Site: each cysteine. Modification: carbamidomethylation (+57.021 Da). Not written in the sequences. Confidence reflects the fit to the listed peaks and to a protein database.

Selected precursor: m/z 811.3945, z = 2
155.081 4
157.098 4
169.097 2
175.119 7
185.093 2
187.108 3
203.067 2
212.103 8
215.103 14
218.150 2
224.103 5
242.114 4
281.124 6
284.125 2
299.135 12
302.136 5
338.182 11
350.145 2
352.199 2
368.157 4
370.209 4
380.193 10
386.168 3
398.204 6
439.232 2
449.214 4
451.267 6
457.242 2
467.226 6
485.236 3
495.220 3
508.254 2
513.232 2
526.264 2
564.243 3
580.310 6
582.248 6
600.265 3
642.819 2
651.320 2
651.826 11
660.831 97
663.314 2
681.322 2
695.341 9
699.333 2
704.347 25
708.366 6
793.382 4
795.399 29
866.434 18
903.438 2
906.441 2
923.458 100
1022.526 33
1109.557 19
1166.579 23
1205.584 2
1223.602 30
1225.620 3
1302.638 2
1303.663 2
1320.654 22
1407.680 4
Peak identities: y(1)+ +R at 175.119, y(2)+ +Y at 338.182, y(3)+ +I at 451.267, y(4)+ +E at 580.310, y(5)+ +Q at 708.366, y(6)+ +S at 795.399, y(7)+ +A at 866.434, y(8)+ +G at 923.458, y(9)+ +V at 1022.526, y(10)+ +S at 1109.557, y(11)+ +G at 1166.579, y(12)+ +G at 1223.602, y(13)+ +P at 1320.654, y(13)++ at 660.831, y(14)+ +S at 1407.680, y(14)++ at 704.347, b(2)+ +VD at 215.103, b(3)+ +S at 302.136, b(6)+ +PGG at 513.232, b(7)+ +S at 600.265, b(8)+ +V at 699.333, y(12)-H2O+ at 1205.584, y(13)-H2O+ at 1302.638, y(13)-H2O++ at 651.826, y(14)-H2O++ at 695.341, b(3)-H2O+ at 284.125, b(6)-H2O+ at 495.220, b(7)-H2O+ at 582.248, b(8)-H2O+ at 681.322, a(2)+ at 187.108, a(6)+ at 485.236, internal-PG at 155.081, internal-VG at 157.098, internal-SP at 185.093, internal-DS at 203.067, internal-PGG at 212.103, internal-SPG-H2O at 224.103, internal-SPG at 242.114, internal-SPGG at 299.135, internal-PGGSV at 398.204
Possible peptides: {"VDSPGGSVGASQEIYR": "99%"}
Modifications: none | Theoretical neutral mass: 1620.7744 Da | Precursor mass error: +0.1 ppm | Protein match: Proteinase IV (sppA, O67855) | Position in protein: 69-84 | Taxon: Aquifex aeolicus | Precursor neutral mass: 1620.774 Da | Residues whose order the peaks leave open: V1-D2

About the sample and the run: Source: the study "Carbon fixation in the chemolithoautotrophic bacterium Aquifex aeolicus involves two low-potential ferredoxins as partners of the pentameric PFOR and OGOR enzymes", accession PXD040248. The sample derives from Aquifex aeolicus. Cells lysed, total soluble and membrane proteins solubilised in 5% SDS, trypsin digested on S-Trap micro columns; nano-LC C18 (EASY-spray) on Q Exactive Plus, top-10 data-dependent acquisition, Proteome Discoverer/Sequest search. Sample details: strain: VF5; material: cells; medium: SME mineral medium with thiosulfate under H2/CO2; time: late exponential phase; extract: total protein extract (5% SDS), S-Trap digestion. Digestion of the proteins employed trypsin. Fragmentation method: HCD.